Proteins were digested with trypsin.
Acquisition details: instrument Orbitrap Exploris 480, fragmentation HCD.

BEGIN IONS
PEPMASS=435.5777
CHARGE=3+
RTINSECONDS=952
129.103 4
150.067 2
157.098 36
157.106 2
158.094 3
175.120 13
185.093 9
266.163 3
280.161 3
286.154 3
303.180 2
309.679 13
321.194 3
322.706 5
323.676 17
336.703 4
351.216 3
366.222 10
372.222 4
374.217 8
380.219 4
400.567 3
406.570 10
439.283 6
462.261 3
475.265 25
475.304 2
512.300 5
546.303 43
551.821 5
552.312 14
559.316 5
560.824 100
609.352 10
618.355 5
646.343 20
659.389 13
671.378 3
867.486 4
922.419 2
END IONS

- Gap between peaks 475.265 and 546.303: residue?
  The peaks are 71.038 apart, matching alanine (A) with residue mass 71.037.

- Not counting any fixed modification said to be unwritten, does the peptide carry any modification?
  None to report.

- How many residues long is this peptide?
  Its length is 12 residues.

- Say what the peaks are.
  175.12 y1 +R; 303.18 y2 +Q; 374.22 y3 +A; 475.27 y4 +T; 546.30 y5 +A; 659.39 y6 +L; 867.49 y8 +AH; 512.30 y9++ +R; 560.82 y10++ +P; 609.35 y11++ +P; 406.57 y11+++; 185.09 b2 +SP; 646.34 b6; 323.68 b6++; 380.22 b7++ +L; 158.09 y1-NH3; 286.15 y2-NH3; 321.19 y6-H2O++; 551.82 y10-H2O++; 552.31 y10-NH3++; 157.10 a2; 618.36 a6; 351.22 internal PPR; 462.26 internal PRAH; 559.32 internal PPRAH

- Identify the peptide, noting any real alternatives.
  {"SPPRAHLATAQR": "99%"}